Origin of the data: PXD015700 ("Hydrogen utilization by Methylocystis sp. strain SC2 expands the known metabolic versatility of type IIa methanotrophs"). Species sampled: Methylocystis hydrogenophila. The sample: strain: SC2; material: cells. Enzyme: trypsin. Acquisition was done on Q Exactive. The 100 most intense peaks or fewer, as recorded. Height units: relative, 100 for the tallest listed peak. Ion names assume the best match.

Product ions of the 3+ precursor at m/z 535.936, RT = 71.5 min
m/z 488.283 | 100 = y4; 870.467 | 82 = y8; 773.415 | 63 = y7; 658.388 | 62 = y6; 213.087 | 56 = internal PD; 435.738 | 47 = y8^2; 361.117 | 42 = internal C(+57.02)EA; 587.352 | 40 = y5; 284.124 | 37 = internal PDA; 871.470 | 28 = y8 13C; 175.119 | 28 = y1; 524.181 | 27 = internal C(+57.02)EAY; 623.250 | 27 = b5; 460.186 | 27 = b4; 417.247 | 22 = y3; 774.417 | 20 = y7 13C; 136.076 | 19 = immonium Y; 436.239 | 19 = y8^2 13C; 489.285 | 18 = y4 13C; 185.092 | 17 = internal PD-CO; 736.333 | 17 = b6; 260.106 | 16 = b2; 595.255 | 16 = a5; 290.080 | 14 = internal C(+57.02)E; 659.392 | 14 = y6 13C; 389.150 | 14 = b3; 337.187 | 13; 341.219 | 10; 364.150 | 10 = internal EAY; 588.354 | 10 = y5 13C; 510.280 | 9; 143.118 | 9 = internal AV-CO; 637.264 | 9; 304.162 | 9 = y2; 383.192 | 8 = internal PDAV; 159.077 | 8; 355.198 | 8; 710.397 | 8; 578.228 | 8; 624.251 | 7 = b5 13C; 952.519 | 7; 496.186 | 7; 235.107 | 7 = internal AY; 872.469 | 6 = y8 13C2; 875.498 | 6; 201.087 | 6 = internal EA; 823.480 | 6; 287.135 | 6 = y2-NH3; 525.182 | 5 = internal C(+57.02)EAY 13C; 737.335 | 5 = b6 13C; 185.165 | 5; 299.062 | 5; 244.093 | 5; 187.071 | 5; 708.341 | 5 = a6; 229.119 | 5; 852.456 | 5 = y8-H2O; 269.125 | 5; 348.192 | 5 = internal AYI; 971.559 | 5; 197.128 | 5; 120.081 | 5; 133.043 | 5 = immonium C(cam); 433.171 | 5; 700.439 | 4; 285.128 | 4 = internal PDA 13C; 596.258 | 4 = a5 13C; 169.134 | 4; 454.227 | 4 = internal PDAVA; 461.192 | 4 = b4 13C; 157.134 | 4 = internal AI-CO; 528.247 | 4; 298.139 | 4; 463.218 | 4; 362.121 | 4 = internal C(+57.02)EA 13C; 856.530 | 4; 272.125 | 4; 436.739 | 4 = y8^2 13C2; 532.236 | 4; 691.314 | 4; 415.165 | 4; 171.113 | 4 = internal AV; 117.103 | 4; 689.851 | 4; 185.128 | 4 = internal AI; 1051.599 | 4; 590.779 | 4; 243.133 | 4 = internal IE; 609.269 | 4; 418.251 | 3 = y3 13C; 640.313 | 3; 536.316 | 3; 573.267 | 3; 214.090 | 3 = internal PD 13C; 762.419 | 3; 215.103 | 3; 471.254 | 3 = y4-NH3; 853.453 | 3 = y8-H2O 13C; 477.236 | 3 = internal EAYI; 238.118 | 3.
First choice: VC(+57.02)EAYIPDAVAIER
Confidence in the match: very strong
Calculated mass: 1604.7868 Da
Matched intensity: 82%
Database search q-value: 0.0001
Precursor neutral mass: 1604.786 Da
Order taken from the database: V1-C2
Probably co-isolated: DAGAEIVEISLPHTR, 3+, precursor 536.62. Ions: 187.07: b2, 244.09: b3, 510.28: y4, 710.40: y6, 823.48: y7, 952.52: y8